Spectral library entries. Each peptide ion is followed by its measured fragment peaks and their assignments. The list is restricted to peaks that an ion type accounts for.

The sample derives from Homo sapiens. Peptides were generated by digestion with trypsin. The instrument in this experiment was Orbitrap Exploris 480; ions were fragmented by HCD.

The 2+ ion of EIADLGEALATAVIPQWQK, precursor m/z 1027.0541
[1512.824, 87] "y14 iso1";[1511.821, 85] "y14";[1325.759, 75] "y12"
[1254.720, 99] "y11";[1141.637, 166] "y10";[1137.576, 23] "b12-H2O"
[1070.600, 142] "y9";[1066.540, 26] "b11-H2O";[983.507, 29] "b10"
[969.555, 72] "y8";[912.467, 48] "b9";[898.515, 70] "y7"
[894.452, 22] "b9-H2O";[799.448, 123] "y6";[799.377, 63] "b8"
[781.369, 47] "b8-H2O";[771.385, 23] "a8";[728.343, 34] "b7"
[710.334, 35] "b7-H2O";[686.361, 999] "y5";[669.338, 32] "y5-NH3"
[599.302, 42] "b6";[581.293, 36] "b6-H2O";[542.282, 26] "b5"
[540.256, 66] "internal PQWQ";[524.272, 40] "b5-H2O";[514.287, 26] "a5"
[461.250, 136] "y3";[429.197, 112] "b4";[412.197, 71] "internal PQW"
[411.188, 100] "b4-H2O";[371.193, 29] "internal LGEA";[315.146, 21] "internal QW"
[300.156, 68] "internal IAD";[296.161, 30] "b3-H2O";[275.171, 21] "y2"
[258.145, 25] "y2-NH3";[258.108, 32] "internal GEA";[243.134, 71] "b2"
[226.119, 89] "internal PQ";[225.123, 23] "b2-H2O";[215.139, 83] "a2"
[187.071, 48] "internal AD";[159.092, 29] "imm. W";[147.113, 23] "y1"
[129.102, 26] "y1-H2O"
Estimated confidence: firm, 99%